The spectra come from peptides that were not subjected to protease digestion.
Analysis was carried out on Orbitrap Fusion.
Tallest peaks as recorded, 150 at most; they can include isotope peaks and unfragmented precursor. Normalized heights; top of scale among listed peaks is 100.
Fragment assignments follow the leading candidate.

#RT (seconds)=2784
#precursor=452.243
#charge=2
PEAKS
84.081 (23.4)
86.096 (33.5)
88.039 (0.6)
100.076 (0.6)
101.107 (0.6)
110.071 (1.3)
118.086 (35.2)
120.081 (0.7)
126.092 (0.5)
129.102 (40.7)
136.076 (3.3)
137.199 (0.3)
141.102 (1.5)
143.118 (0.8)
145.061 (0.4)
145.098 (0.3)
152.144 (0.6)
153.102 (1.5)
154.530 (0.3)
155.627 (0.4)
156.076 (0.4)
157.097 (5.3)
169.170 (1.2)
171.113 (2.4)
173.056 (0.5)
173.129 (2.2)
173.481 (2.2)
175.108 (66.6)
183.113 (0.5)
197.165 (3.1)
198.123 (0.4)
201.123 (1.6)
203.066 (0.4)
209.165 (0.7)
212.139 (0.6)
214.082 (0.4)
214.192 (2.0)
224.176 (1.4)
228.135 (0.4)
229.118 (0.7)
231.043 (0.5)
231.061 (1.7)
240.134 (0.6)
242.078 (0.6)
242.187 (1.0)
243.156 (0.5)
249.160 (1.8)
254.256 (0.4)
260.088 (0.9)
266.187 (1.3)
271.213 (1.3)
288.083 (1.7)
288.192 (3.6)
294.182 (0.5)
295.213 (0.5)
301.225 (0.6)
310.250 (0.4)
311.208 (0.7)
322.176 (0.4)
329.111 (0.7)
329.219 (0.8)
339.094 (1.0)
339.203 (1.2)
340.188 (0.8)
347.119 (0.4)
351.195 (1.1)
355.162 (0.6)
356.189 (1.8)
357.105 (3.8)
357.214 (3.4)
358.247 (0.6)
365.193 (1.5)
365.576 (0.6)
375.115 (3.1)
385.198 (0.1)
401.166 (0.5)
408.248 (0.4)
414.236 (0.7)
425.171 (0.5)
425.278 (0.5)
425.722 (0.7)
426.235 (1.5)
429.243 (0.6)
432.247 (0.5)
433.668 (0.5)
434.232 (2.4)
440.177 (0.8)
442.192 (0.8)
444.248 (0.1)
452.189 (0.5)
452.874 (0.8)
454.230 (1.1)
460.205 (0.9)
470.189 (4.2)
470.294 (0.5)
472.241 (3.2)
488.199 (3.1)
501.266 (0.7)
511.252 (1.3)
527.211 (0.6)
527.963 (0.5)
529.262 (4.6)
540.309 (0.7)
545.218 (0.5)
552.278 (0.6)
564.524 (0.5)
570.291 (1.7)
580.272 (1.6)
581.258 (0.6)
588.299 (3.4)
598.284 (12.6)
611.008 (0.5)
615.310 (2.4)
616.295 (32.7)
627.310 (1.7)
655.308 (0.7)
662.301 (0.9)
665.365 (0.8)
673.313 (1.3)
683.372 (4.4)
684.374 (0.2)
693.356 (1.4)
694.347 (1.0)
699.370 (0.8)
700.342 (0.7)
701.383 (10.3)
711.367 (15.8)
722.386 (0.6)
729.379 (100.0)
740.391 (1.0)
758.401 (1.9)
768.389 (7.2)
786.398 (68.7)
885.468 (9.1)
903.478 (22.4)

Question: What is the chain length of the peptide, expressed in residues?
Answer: It contains 9 residues.

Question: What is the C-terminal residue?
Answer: Valine, i.e. V.

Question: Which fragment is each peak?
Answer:
m/z 84.081: Imm-K-NH3
m/z 86.096: Imm-L/I
m/z 88.039: Imm-D
m/z 100.076: y1-H2O
m/z 101.107: a1
m/z 118.086: y1
m/z 143.118: internal IG-CO
m/z 145.061: internal GS
m/z 157.097: y2-H2O
m/z 171.113: internal IG
m/z 173.056: internal DG
m/z 173.129: internal SI-CO
m/z 175.108: y2
m/z 183.113: internal SI-H2O
m/z 201.123: internal SI
m/z 203.066: internal DD-CO
m/z 214.192: a2
m/z 224.176: b2-H2O
m/z 229.118: internal LD
m/z 231.061: internal DD
m/z 242.078: internal DGS-H2O
m/z 242.187: b2
m/z 260.088: internal DGS
m/z 288.083: internal DDG
m/z 288.192: y3
m/z 329.219: a3
m/z 339.203: b3-H2O
m/z 340.188: b3-NH3
m/z 356.189: b7-H2O²⁺
m/z 357.214: b3
m/z 365.193: b7²⁺
m/z 375.115: internal DDGS
m/z 401.166: internal LDDG
m/z 414.236: y5-H2O
m/z 432.247: y5
m/z 444.248: a4
m/z 454.230: b4-H2O
m/z 472.241: b4
m/z 501.266: a5
m/z 511.252: b5-H2O
m/z 529.262: b5
m/z 588.299: a6
m/z 598.284: b6-H2O
m/z 616.295: b6
m/z 662.301: y7
m/z 701.383: a7
m/z 711.367: b7-H2O
m/z 729.379: b7
m/z 758.401: a8
m/z 768.389: b8-H2O
m/z 786.398: b8
m/z 903.478: precursor

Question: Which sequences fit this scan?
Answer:
* KLDDGSIGV (very strong, 99%)